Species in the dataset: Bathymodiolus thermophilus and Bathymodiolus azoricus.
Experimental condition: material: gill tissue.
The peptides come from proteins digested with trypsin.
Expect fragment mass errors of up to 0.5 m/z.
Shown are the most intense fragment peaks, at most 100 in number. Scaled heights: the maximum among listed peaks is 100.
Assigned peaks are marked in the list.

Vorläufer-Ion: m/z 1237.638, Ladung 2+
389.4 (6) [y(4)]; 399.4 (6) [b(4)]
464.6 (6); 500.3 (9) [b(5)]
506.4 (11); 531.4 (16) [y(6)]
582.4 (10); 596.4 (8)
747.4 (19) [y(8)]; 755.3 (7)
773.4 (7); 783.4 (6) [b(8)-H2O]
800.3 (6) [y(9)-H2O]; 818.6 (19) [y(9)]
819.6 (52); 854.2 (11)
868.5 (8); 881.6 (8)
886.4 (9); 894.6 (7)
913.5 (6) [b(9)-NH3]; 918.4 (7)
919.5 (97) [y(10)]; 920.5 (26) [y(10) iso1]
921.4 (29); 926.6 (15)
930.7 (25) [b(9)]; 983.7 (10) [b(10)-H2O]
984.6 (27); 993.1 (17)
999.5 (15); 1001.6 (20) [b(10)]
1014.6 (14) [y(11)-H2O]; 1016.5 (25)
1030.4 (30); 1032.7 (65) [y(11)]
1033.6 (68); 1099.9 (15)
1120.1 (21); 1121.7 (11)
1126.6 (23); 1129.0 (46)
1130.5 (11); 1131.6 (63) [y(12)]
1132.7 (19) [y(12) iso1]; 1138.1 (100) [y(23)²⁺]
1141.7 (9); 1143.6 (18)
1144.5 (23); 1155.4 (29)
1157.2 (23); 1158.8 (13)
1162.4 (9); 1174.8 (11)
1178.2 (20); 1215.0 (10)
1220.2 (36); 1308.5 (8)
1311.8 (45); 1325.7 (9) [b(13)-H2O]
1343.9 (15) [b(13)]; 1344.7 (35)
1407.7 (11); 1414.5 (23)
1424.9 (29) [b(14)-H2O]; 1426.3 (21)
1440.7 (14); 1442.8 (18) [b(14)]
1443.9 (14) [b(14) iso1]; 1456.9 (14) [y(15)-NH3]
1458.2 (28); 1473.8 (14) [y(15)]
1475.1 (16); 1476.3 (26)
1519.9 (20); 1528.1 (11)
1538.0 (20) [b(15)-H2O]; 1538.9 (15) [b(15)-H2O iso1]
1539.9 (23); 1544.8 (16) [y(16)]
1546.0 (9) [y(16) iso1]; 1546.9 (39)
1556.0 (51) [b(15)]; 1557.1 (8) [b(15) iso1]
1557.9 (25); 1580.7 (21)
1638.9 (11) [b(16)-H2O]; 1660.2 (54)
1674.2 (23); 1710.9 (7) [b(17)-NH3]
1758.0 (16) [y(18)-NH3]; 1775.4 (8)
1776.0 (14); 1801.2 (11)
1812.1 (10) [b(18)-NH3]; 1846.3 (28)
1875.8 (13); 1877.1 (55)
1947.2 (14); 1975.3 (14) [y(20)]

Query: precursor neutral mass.
Take the m/z, subtract 1.00728, multiply what remains by 2, and you get 2473.261 Da.

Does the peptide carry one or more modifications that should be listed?
No, none.

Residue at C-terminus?
Lysine, symbol K.

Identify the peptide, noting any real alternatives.
1) VTPTTVTTEADNIVITATDAAGNAK (0.99)